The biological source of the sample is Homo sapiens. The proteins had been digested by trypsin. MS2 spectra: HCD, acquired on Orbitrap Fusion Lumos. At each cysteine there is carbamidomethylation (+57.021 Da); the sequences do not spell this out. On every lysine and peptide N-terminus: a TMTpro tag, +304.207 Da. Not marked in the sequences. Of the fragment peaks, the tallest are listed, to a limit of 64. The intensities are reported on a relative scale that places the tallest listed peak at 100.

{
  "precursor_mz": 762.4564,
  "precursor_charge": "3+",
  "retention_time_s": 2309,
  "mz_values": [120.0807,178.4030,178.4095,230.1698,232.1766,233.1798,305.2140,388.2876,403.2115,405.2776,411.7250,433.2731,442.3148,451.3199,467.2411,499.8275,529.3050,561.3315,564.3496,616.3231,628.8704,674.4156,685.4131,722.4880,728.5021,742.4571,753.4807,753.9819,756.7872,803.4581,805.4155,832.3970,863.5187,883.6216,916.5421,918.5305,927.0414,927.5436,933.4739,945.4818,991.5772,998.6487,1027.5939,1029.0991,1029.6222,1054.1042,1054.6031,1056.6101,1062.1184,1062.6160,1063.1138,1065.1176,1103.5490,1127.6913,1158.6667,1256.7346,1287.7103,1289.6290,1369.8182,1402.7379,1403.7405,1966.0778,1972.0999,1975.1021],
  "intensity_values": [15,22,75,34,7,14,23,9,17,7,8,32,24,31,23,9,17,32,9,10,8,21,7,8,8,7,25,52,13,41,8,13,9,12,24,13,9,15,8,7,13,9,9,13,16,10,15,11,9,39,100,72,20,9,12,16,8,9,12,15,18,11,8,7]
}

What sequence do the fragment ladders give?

The precursor appears at m/z 762.4564 with charge 3+; its neutral mass is 2284.347 Da.

Series: y; read from: C-terminus; start: water plus a proton (19.018):
y1 451.3199: +432.3021 = K(+304.21)
y2 883.6216: +432.3017 = K(+304.21)
y3 998.6487: +115.0271 = D
y4 1127.6913: +129.0426 = E
y5 1256.7346: +129.0433 = E
y6 1369.8182: +113.0836 = L/I
Step from the last y ion to MH+: 915.54 = unidentified residues

b series from the N-terminal end, starting value H+ (1.007):
b1 433.2731: +432.2658 = Q with the terminal +304.21
b2 561.3315: +128.0584 = Q
b3 674.4156: +113.0841 = L/I
b4 803.4581: +129.0425 = E
b5 916.5421: +113.0840 = L/I
b6 1029.6222: +113.0801 = L/I
b7 1158.6667: +129.0445 = E
b8 1287.7103: +129.0436 = E
b9 1402.7379: +115.0276 = D
Delta mass, final b ion to full peptide (MH+ minus water): 864.61 = a gap consistent with K(+304.21) + K(+304.21)

So the match is QQLELLEEDKK, and its mass works out to 2284.346 Da. These steps cannot tell L from I.

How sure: 99%
Peak identities: 305.2140 cleaved tag; 405.2776 a1; 433.2731 b1; 442.3148 y2++; 451.3199 y1; 499.8275 y3++; 561.3315 b2; 564.3496 y4++; 628.8704 y5++; 674.4156 b3; 685.4131 y6++; 756.7872 parent-NH3+++; 803.4581 b4; 883.6216 y2; 916.5421 b5; 918.5305 y10-NH3++; 927.0414 y10++; 927.5436 y10++ isotope; 998.6487 y3; 1029.6222 b6; 1127.6913 y4; 1158.6667 b7; 1256.7346 y5; 1287.7103 b8; 1369.8182 y6; 1402.7379 b9; 1403.7405 b9 isotope